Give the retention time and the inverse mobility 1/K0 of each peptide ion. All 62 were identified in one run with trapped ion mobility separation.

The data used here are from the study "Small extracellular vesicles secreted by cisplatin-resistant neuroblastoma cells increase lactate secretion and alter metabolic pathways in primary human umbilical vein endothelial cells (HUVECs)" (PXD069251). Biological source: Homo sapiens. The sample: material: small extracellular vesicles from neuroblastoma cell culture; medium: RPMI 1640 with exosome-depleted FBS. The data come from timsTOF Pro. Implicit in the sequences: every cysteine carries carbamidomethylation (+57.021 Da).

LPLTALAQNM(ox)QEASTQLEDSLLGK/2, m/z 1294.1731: 50.8 min, 1/K0 1.296
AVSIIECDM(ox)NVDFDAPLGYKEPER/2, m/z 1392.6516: 39.2 min, 1/K0 1.358
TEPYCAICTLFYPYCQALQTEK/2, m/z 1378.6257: 54.3 min, 1/K0 1.326
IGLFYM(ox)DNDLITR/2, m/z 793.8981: 42.6 min, 1/K0 1.045
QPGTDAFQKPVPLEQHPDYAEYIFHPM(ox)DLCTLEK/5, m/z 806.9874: 42.9 min, 1/K0 1.050
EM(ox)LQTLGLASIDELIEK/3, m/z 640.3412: 53.7 min, 1/K0 0.930
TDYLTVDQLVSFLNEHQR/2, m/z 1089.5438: 52.2 min, 1/K0 1.314
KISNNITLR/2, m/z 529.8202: 13.9 min, 1/K0 0.854
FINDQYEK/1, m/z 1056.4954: 15.9 min, 1/K0 1.116
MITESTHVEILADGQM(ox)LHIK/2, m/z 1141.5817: 39.0 min, 1/K0 1.230
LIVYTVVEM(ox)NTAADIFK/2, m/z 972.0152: 48.4 min, 1/K0 1.153
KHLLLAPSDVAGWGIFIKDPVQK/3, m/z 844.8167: 43.2 min, 1/K0 1.070
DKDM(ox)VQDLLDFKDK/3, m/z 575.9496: 31.4 min, 1/K0 0.821
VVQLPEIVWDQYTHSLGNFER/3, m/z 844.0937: 52.7 min, 1/K0 0.956
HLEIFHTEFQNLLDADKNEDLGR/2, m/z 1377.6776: 41.1 min, 1/K0 1.325
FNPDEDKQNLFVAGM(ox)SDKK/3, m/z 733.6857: 21.3 min, 1/K0 0.967
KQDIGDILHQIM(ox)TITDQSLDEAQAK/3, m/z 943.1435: 52.9 min, 1/K0 1.000
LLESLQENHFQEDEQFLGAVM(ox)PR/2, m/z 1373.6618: 42.1 min, 1/K0 1.335
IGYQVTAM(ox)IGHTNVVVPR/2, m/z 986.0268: 31.0 min, 1/K0 1.217
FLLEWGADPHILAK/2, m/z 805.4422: 44.0 min, 1/K0 1.108
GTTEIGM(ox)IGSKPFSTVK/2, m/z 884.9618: 25.9 min, 1/K0 1.174
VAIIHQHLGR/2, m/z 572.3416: 12.5 min, 1/K0 0.907
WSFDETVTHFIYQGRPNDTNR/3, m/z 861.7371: 42.0 min, 1/K0 0.992
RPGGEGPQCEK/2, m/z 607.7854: 8.6 min, 1/K0 0.854
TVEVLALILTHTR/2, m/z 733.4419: 47.8 min, 1/K0 1.053
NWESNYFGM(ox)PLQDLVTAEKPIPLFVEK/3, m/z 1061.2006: 56.3 min, 1/K0 1.051
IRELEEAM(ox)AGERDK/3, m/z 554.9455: 11.5 min, 1/K0 0.833
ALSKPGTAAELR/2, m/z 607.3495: 12.9 min, 1/K0 0.923
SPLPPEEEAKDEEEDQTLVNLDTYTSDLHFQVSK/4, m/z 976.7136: 44.3 min, 1/K0 1.096
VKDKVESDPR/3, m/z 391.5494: 8.8 min, 1/K0 0.723
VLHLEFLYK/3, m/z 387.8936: 36.1 min, 1/K0 0.735
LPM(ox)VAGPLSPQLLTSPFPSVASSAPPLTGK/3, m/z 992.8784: 54.9 min, 1/K0 1.204
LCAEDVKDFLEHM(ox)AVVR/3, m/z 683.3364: 38.6 min, 1/K0 0.935
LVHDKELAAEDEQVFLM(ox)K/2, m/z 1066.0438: 27.0 min, 1/K0 1.188
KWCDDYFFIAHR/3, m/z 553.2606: 32.5 min, 1/K0 0.806
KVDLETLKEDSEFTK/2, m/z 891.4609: 26.9 min, 1/K0 1.104
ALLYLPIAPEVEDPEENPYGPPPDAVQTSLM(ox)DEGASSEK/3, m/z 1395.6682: 54.0 min, 1/K0 1.133
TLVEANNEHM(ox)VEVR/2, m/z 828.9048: 16.2 min, 1/K0 1.094
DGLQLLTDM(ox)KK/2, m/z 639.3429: 25.0 min, 1/K0 0.941
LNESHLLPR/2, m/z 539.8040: 24.3 min, 1/K0 0.847
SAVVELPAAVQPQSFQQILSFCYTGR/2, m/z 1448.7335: 56.8 min, 1/K0 1.365
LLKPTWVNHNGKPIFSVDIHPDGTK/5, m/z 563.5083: 31.5 min, 1/K0 0.855
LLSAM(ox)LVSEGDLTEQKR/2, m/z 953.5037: 30.1 min, 1/K0 1.200
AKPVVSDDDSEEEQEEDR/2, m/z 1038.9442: 11.8 min, 1/K0 1.095
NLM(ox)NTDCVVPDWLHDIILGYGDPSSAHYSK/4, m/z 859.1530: 53.6 min, 1/K0 1.028
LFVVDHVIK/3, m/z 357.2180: 28.8 min, 1/K0 0.721
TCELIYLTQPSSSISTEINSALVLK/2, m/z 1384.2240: 54.6 min, 1/K0 1.380
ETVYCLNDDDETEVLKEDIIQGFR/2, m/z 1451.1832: 47.9 min, 1/K0 1.346
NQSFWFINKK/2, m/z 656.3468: 29.6 min, 1/K0 0.970
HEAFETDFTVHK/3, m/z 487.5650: 19.5 min, 1/K0 0.772
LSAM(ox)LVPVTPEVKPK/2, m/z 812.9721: 28.7 min, 1/K0 1.114
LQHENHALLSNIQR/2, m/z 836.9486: 15.4 min, 1/K0 1.065
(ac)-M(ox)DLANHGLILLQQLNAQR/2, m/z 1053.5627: 50.8 min, 1/K0 1.200
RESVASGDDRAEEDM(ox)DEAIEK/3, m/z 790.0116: 12.5 min, 1/K0 0.889
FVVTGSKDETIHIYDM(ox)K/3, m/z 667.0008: 25.0 min, 1/K0 0.934
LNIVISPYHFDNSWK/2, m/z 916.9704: 41.2 min, 1/K0 1.109
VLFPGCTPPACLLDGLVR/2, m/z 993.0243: 54.7 min, 1/K0 1.165
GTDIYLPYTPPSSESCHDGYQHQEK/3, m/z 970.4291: 26.8 min, 1/K0 0.983
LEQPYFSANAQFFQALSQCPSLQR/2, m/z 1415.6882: 51.3 min, 1/K0 1.346
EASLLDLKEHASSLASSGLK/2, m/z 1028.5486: 34.1 min, 1/K0 1.217
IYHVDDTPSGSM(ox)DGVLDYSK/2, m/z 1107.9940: 26.9 min, 1/K0 1.209
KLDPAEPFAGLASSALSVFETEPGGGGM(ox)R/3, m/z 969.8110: 56.4 min, 1/K0 1.004